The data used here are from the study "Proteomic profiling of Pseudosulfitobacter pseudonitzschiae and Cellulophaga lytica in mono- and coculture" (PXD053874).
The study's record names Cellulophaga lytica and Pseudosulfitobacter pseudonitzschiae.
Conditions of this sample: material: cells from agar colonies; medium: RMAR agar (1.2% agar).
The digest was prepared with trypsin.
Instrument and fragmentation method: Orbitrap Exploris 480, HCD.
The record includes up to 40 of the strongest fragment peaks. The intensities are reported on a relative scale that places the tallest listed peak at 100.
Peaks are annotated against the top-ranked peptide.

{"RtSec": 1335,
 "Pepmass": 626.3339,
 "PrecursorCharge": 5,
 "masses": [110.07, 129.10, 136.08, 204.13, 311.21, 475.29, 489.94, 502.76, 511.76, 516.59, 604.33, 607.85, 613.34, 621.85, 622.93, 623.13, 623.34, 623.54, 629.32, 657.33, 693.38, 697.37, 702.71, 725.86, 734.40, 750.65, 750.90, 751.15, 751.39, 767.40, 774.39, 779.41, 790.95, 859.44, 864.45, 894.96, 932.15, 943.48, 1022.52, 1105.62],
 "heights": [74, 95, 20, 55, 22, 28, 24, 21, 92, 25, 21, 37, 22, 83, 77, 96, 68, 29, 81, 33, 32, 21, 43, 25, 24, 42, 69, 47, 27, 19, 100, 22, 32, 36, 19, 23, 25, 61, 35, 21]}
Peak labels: {"y2": 204.13, "y5": 475.29, "y6": 604.33, "y7": 767.40, "y10": 1022.52, "y10²⁺": 511.76, "y13²⁺": 657.33, "y14²⁺": 725.86, "y15²⁺": 774.39, "y15³⁺": 516.59, "y17²⁺": 859.44, "y18²⁺": 894.96, "y19²⁺": 943.48, "y19³⁺": 629.32, "y23³⁺": 779.41, "b10": 1105.62, "b11²⁺": 621.85, "b14²⁺": 734.40, "b14³⁺": 489.94, "b15²⁺": 790.95, "b20³⁺": 702.71, "y1-H2O": 129.10, "y10-H2O²⁺": 502.76, "b3-H2O": 311.21, "b11-NH3²⁺": 613.34, "b13-NH3²⁺": 697.37, "precursor-NH3⁵⁺": 622.93, "Imm-H": 110.07, "Imm-Y": 136.08, "precursor-NH3⁵⁺ 13C": 623.13, "precursor-NH3⁵⁺ 13C2": 623.34, "precursor-NH3⁵⁺ 13C3": 623.54}
Matches:
  KSIDKGYISLHPAGIPHGPHPGTYEASIGK (strong)
Chemical formula: C142H219N39O41; Monoisotopic mass: 3126.6251 Da; Precursor error: +2.6 ppm; Intensity explained: 83%; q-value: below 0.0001; Protein match: Homogentisate 12-dioxygenase (Celly_0865, F0RD10); Location: 320-349; Measured neutral mass: 3126.633 Da